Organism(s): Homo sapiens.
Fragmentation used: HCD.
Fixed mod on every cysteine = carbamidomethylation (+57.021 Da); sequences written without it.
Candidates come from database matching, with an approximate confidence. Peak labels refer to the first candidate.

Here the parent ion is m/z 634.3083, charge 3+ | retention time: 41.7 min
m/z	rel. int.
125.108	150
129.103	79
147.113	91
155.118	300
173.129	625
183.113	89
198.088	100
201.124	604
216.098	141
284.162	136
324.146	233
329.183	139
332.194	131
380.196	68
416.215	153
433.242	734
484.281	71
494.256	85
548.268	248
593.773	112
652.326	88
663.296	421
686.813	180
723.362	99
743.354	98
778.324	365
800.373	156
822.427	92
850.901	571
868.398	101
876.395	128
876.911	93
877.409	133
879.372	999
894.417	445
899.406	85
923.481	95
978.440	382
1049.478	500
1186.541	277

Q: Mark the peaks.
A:
* 147.113 = y1 +K
* 332.194 = y3 +GQ
* 433.242 = y4 +T
* 548.268 = y5 +D
* 663.296 = y6 +D
* 778.324 = y7 +D
* 879.372 = y8 +T
* 978.440 = y9 +V
* 1049.478 = y10 +A
* 1186.541 = y11 +H
* 593.773 = y11++
* 686.813 = y12++ +W
* 743.354 = y13++ +L
* 800.373 = y14++ +N
* 850.901 = y15++ +T
* 894.417 = y16++ +S
* 201.124 = b2 +LS
* 416.215 = b4 +TN
* 923.481 = b8
* 129.103 = y1-H2O
* 183.113 = b2-H2O
* 284.162 = b3-H2O
* 173.129 = a2
* 198.088 = internal TN-H2O
* 216.098 = internal TN
* 324.146 = internal WH
* 329.183 = internal TNL
* 494.256 = internal WHAV

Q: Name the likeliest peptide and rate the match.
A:
  LSTNLWHAVTDDDTGQK (prob. 99%)